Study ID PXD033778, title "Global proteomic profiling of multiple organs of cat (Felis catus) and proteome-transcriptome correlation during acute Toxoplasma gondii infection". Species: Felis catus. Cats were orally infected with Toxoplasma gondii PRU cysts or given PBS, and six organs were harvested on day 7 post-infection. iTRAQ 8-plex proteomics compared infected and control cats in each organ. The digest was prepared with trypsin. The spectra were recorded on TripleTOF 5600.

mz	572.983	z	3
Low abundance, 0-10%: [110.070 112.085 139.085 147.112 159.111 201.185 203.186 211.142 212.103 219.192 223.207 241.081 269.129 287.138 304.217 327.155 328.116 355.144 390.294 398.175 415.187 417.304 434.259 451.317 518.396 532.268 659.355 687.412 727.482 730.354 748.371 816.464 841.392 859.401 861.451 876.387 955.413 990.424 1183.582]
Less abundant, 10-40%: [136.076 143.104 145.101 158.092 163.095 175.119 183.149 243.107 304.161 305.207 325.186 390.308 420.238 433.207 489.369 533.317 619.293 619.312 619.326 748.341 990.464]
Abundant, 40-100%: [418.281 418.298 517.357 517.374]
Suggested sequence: [iTRAQ8plex]-LVPLNQESVEER
Confidence: very high
Theoretical neutral mass: 1715.9361 Da; Matched intensity: 49%; Protein: Nuclear pore complex protein Nup93 (NUP93, A0ABI7W4L6); Species: Felis catus; Order taken from the database: P3-L4, N5-Q6
Interpreted peaks:
mz,ion
158.092,y1-NH3
175.119,y1
183.149,internal PL-CO
211.142,internal PL
243.107,internal NQ
287.138,y2-NH3
304.161,y2
325.186,internal PLN
390.308,a1
415.187,y3-H2O
418.298,b1
433.207,y3
489.369,a2
517.357,b2
532.268,y4
619.312,y5
748.341,y6
990.464,y8
1183.582,y10-NH3